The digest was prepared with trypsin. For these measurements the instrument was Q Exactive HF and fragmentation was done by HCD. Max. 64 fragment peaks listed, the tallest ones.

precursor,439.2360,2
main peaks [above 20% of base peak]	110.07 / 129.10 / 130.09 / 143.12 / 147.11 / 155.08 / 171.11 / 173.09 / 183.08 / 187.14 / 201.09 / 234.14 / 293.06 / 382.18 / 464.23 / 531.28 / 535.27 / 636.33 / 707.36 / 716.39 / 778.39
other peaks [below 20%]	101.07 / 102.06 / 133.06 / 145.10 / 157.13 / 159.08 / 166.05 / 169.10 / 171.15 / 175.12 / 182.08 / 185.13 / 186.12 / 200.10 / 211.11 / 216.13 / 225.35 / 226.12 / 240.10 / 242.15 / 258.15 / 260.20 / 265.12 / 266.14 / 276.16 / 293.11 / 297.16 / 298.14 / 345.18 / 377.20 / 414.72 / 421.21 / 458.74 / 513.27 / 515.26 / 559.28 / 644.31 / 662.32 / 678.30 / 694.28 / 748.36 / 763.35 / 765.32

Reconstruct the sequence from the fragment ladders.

Precursor m/z 439.2360, charge 2+, neutral mass 876.457 Da.

The y series goes from the C-terminus, and its starting value is water plus a proton (19.018):
y1 147.11: +128.09 = K
y2 276.16: +129.05 = E
y3 377.20: +101.04 = T
y4 464.23: +87.03 = S
y5 535.27: +71.04 = A
y6 636.33: +101.06 = T
y7 707.36: +71.03 = A
y8 778.39: +71.03 = A
How far from the last y ion to MH+? 99.07 = V

b ladder (N-terminus first), start = proton (1.007):
b2 171.11: +170.10 = a gap (could be A + V, or G + L/I, in either order)
b3 242.15: +71.04 = A

The matching peptide is VAATASTEK; 876.455 Da is its calculated mass.

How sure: 99%
Annotated peaks: y1 at 147.11, y2 at 276.16, y3 at 377.20, y4 at 464.23, y5 at 535.27, y6 at 636.33, y7 at 707.36, y8 at 778.39, b2 at 171.11, b3 at 242.15, y1-H2O at 129.10, y1-NH3 at 130.09, y2-H2O at 258.15, y7-H2O²⁺ at 345.18, a2 at 143.12, imm. E at 102.06